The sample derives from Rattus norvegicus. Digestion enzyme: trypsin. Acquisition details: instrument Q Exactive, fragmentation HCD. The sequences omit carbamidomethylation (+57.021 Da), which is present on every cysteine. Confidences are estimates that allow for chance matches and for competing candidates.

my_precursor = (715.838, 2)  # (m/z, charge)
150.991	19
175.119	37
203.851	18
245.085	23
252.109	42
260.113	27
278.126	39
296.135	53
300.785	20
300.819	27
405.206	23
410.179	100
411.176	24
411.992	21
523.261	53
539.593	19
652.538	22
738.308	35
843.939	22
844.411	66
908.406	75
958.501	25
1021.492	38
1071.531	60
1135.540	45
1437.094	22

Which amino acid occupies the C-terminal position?
R (arginine).

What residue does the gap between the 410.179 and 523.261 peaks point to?
It works out to 113.082, which fits leucine or isoleucine (L/I) (residue mass 113.084).

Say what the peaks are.
y1 at 175.119, y3 at 405.206, y6 at 738.308, y8 at 908.406, y9 at 1021.492, y10 at 1135.540, b3 at 296.135, b4 at 410.179, b5 at 523.261, y8-CH4SO at 844.411, b3-H2O at 278.126, internal HN at 252.109

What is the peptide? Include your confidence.
ASHNIGIAM[+15.9949]DTER (99%)

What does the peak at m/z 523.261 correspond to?
The ion observed at m/z 523.261 is b5. It represents the first 5 residues (ASHNI), charge 1+.

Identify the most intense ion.
The ion observed at m/z 410.179 is b4. It represents the first 4 residues (ASHN), charge 1+.